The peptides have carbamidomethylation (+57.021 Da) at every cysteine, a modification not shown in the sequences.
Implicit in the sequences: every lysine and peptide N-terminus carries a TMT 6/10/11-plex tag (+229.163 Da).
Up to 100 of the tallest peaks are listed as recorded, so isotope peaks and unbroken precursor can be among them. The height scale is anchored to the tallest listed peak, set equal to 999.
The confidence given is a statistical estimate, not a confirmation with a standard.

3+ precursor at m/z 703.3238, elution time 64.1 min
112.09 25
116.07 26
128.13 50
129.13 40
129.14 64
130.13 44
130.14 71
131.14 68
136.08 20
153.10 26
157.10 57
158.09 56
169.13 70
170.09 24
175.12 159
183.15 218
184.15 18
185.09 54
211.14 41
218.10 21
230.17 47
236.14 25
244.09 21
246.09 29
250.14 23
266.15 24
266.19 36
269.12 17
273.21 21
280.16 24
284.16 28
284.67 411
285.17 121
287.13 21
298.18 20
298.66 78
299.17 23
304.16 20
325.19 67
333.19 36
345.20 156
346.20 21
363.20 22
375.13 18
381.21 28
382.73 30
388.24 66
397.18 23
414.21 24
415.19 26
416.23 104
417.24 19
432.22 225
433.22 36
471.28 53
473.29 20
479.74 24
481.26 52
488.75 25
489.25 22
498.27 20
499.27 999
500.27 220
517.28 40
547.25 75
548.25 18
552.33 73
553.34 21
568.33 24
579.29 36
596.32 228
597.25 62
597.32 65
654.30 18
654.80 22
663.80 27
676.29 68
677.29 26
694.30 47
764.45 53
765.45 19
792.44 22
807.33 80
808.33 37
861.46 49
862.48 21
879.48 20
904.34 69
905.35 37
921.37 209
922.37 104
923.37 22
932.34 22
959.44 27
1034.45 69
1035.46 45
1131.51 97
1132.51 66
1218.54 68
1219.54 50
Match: DAT(ph)PPVSPINMEDQER - confident
Precursor mass error: -0.0 ppm | Explained intensity: 74% | Backbone bonds with an ion: 14 of 15 | Source protein: Transcription factor JunB (JUNB, P17275)
Fragment matches: y1 +R (175.12), y2 +E (304.16), y3 +Q (432.22), y4 +D (547.25), y5 +E (676.29), y6 +M (807.33), y7 +N (921.37), y8 +I (1034.45), y9 +P (1131.51), y10 +S (1218.54), b1 +D (345.20), b2 +A (416.23), b3 +T(ph) (597.25), b4 +P (694.30), y1-NH3 (158.09), y2-NH3 (287.13), y3-H2O (414.21), y3-NH3 (415.19), y7-NH3 (904.34), b3-H3PO4 (499.27), b4-H3PO4 (596.32), b6-H3PO4 (792.44), b7-H3PO4 (879.48), b7-H2O (959.44), a2 (388.24), SP-CO internal (157.10), PI-CO internal (183.15), SP internal (185.09), PI internal (211.14), NM-CO internal (218.10), DQ internal (244.09), NM internal (246.09), PVS-H2O internal (266.15), SPI-H2O internal (280.16), PVS internal (284.16), SPI internal (298.18), PIN internal (325.19), NME internal (375.13), PPVS internal (381.21), R-NH3 immonium (112.09), cleaved tag (230.17), tag reporter (128.13), tag reporter (129.13), tag reporter (129.14), tag reporter (130.13), tag reporter (130.14), tag reporter (131.14), PI-CO internal 13C (184.15), b1 13C (346.20), b2 13C (417.24), y3 13C (433.22), b3-H3PO4 13C (500.27), y4 13C (548.25), b4-H3PO4 13C (597.32), y5 13C (677.29), y6 13C (808.33), y7-NH3 13C (905.35), y7 13C (922.37), y7 13C2 (923.37), y8 13C (1035.46), y9 13C (1132.51), y10 13C (1219.54)

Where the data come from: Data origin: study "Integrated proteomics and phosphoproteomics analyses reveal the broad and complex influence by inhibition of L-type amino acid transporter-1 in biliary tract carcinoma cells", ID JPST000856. The biological material was derived from Homo sapiens. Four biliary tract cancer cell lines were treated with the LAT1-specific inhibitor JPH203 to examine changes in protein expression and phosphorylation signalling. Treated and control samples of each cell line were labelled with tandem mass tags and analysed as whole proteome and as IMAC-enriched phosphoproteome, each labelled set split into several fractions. Proteolysis: trypsin. The experiment used Q Exactive as its mass spectrometer.